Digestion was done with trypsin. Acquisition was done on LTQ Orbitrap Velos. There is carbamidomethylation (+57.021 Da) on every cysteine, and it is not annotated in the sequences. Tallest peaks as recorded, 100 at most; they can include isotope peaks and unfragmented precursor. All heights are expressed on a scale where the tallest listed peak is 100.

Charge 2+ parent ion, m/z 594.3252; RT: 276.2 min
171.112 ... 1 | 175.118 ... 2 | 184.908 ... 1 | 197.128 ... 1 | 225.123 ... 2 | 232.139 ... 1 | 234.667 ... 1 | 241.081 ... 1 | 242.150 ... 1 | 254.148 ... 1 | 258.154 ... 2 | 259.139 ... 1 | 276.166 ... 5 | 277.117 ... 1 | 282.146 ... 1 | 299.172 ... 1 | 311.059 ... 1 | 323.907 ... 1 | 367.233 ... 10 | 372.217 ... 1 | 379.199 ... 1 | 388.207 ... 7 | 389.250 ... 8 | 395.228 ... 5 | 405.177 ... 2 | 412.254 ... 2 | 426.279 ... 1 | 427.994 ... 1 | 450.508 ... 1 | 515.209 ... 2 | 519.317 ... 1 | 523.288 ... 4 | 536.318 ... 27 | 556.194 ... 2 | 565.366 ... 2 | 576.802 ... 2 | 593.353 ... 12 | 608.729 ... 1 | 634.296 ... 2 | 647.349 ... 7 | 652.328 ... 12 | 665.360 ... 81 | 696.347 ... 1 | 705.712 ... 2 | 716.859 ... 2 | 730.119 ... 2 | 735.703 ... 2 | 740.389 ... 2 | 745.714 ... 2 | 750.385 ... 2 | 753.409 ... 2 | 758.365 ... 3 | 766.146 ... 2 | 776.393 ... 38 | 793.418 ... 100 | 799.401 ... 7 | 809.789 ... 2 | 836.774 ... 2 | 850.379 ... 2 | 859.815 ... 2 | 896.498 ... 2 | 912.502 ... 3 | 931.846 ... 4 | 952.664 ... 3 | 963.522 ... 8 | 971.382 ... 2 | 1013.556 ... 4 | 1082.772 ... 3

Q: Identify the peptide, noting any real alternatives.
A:
* [Gln->pyro-Glu]-QLGLQEFLTR (99%)

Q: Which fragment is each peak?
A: 175.118 [y1]; 276.166 [y2]; 389.250 [y3]; 536.318 [y4]; 665.360 [y5]; 793.418 [y6]; 963.522 [y8]; 225.123 [b2]; 282.146 [b3]; 395.228 [b4]; 523.288 [b5]; 652.328 [b6]; 799.401 [b7]; 258.154 [y2-H2O]; 259.139 [y2-NH3]; 647.349 [y5-H2O]; 776.393 [y6-NH3]; 388.207 [y6-H2O 2+]; 197.128 [a2]; 254.148 [a3]; 367.233 [a4]; 171.112 [int. LG]; 242.150 [int. LQ]; 277.117 [int. EF]; 299.172 [int. GLQ]; 405.177 [int. QEF]; 412.254 [int. LGLQ]